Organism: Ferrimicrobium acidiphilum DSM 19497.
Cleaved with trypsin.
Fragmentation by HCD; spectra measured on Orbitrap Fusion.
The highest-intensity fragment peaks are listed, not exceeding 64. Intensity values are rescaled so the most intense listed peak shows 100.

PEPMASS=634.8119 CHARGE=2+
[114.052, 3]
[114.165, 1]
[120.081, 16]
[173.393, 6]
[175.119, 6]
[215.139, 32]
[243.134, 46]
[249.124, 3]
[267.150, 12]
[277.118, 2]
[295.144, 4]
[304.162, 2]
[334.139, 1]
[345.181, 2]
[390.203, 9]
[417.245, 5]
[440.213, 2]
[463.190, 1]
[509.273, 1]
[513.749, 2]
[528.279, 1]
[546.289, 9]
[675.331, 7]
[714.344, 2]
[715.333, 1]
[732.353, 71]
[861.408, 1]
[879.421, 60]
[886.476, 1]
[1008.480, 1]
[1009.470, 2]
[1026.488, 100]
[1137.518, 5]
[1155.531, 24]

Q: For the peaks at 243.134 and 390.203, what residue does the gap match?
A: A gap of 147.069 fits phenylalanine (F), residue mass 147.068.

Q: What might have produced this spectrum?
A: IEFFGEEIER
Chance of being right: 99%
Next best: n/a

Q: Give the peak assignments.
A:
- imm. F, 120.081
- y1, 175.119
- a2, 215.139
- b2, 243.134
- int EF-CO, 249.124
- int FF-CO, 267.150
- int EF, 277.118
- int FF, 295.144
- y2, 304.162
- int FGE, 334.139
- b3, 390.203
- y3, 417.245
- y7(2+), 440.213
- y8(2+), 513.749
- y4-H2O, 528.279
- y4, 546.289
- y5, 675.331
- y6-H2O, 714.344
- y6-NH3, 715.333
- y6, 732.353
- y7-H2O, 861.408
- y7, 879.421
- y8-H2O, 1008.480
- y8-NH3, 1009.470
- y8, 1026.488
- y9-H2O, 1137.518
- y9, 1155.531